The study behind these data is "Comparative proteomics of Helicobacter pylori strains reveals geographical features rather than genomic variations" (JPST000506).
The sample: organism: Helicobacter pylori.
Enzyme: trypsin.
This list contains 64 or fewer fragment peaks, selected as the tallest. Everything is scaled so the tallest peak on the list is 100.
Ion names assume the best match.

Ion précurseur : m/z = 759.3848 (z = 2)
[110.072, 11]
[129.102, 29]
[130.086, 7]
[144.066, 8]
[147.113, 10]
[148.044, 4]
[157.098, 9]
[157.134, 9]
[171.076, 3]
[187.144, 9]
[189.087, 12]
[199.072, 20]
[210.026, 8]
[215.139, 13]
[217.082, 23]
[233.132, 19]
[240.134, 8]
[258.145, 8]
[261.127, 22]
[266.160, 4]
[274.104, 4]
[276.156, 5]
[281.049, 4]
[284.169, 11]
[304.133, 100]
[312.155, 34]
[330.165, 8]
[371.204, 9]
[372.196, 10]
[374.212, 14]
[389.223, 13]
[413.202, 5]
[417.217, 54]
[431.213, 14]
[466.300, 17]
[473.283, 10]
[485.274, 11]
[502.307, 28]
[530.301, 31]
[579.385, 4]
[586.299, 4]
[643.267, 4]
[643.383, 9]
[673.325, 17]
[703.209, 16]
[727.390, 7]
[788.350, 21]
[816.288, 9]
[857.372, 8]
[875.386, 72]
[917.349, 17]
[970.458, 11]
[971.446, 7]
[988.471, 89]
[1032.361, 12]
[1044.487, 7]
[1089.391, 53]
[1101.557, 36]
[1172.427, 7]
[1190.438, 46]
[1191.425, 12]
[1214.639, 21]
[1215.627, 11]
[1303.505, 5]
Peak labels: 110.072 -> imm(H) | 129.102 -> a2 | 130.086 -> y1-NH3 | 147.113 -> y1 | 157.098 -> b2 | 171.076 -> int(ST-H2O) | 189.087 -> int(ST) | 233.132 -> int(M[Oxidation]L-CO) | 240.134 -> b3-CH4SO | 261.127 -> int(M[Oxidation]L) | 266.160 -> y2-H2O | 284.169 -> y2 | 304.133 -> b3 | 371.204 -> y3 | 374.212 -> int(M[Oxidation]LL) | 389.223 -> a4 | 417.217 -> b4 | 466.300 -> b5-CH4SO | 473.283 -> int(VM[Oxidation]LL) | 502.307 -> a5 | 530.301 -> b5 | 579.385 -> b6-CH4SO | 586.299 -> y5 | 643.383 -> b6 | 673.325 -> y6 | 727.390 -> precursor-CH4SO 2+ | 788.350 -> y7 | 857.372 -> y8-H2O | 875.386 -> y8 | 970.458 -> y9-H2O | 971.446 -> y9-NH3 | 988.471 -> y9 | 1101.557 -> y10 | 1214.639 -> y11
Top candidate: GVM[Oxidation]LLLSDSTNSHK (firm, 99%)
Calculated monoisotopic mass: 1516.7555 Da
Precursor error: -0.3 ppm
Explained intensity: 65%
Protein's organism: Helicobacter pylori
Stretches of unproven order: G1-V2, T10-N11